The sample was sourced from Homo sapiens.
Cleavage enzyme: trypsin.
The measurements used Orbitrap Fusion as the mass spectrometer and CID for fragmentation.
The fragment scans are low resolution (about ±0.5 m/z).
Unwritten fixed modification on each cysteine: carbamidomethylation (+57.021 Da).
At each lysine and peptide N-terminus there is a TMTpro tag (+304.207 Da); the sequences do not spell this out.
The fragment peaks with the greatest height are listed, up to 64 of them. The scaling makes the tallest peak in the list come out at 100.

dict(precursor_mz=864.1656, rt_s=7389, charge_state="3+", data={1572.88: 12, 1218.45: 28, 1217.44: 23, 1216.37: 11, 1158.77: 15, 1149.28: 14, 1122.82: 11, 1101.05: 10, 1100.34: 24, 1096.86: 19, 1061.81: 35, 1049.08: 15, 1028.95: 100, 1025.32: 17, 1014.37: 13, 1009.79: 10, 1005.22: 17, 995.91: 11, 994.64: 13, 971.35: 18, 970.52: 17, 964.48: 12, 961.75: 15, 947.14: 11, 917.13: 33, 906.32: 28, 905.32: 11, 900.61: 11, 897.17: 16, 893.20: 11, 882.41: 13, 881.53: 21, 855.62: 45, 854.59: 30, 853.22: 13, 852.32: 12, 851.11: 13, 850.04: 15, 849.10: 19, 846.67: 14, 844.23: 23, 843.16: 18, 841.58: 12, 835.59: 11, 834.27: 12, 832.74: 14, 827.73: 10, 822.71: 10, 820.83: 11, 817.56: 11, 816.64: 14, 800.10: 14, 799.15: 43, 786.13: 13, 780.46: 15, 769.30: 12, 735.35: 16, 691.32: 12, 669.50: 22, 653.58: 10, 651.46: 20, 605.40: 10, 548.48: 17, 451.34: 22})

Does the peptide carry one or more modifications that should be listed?
No modifications to list.

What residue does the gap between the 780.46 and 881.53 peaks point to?
The interval measures 101.07 and matches threonine (T), residue mass 101.05.

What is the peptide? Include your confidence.
KETELQMQLTESLK
Assignment confidence: 0.99
Competing matches: none

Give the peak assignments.
  451.34 y1
  651.46 y3
  780.46 y4
  881.53 y5
  994.64 y6
  1122.82 y7
  691.32 y9^2
  1096.86 b4
  605.40 b5^2
  669.50 b6^2
  735.35 b7^2
  799.15 b8^2
  855.62 b9^2
  906.32 b10^2
  970.52 b11^2
  1014.37 b12^2
  846.67 b9-H2O^2
  897.17 b10-H2O^2
  961.75 b11-H2O^2
  1005.22 b12-H2O^2
  1061.81 b13-H2O^2
  882.41 y5 iso1